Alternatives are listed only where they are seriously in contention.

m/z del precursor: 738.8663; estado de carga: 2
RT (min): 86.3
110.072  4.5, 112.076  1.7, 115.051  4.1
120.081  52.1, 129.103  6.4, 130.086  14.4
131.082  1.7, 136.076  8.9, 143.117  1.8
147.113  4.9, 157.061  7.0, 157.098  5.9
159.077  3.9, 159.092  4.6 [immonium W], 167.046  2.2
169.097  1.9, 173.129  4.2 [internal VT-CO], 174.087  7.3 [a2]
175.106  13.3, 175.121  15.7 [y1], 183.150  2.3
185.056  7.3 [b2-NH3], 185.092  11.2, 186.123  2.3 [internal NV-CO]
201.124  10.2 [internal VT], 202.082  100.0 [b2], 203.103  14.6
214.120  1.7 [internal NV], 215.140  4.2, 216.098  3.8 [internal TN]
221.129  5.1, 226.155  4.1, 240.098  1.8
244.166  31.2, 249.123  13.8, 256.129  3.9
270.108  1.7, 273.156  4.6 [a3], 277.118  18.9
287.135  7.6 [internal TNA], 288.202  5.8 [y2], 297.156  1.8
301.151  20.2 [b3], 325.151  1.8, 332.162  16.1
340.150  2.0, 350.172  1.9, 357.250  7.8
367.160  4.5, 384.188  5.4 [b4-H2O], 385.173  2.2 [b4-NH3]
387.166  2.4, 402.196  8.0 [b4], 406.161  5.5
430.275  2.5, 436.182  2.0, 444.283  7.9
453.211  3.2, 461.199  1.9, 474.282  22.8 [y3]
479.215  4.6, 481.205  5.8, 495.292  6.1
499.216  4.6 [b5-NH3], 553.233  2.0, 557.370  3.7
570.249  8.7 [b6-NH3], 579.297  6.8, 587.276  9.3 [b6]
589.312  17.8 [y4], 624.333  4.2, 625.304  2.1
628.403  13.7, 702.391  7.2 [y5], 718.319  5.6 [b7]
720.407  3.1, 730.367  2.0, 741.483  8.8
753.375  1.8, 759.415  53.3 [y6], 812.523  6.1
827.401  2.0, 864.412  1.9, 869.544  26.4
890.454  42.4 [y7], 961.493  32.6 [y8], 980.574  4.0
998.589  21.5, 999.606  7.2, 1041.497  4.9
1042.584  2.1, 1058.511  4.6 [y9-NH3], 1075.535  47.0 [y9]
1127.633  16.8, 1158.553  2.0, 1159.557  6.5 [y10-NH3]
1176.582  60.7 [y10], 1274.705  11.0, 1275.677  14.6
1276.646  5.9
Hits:
1. SNVTNAMGIDWLR (0.99)
PTMs: none; Chemical formula: C63H101N19O20S; Theoretical neutral mass: 1475.7191 Da; Matched intensity: 52%; Bonds covered: 11 of 12
Likely co-fragmented peptide: TTFEEGALALSLPK [z=2] - 147.113 is y1, 203.103 is b2, 244.166 is y2, 350.172 is b3, 357.250 is y3, 444.283 is y4, 479.215 is b4, 557.370 is y5, 628.403 is y6, 741.483 is y7, 812.523 is y8, 869.544 is y9, 998.589 is y10, 1127.633 is y11, 1274.705 is y12

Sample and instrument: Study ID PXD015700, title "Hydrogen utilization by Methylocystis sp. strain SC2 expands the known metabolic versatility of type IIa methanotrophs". The sample was prepared from Methylocystis hydrogenophila. Sample conditions: strain: SC2; material: cells. enzyme=trypsin. For these measurements the instrument was Q Exactive.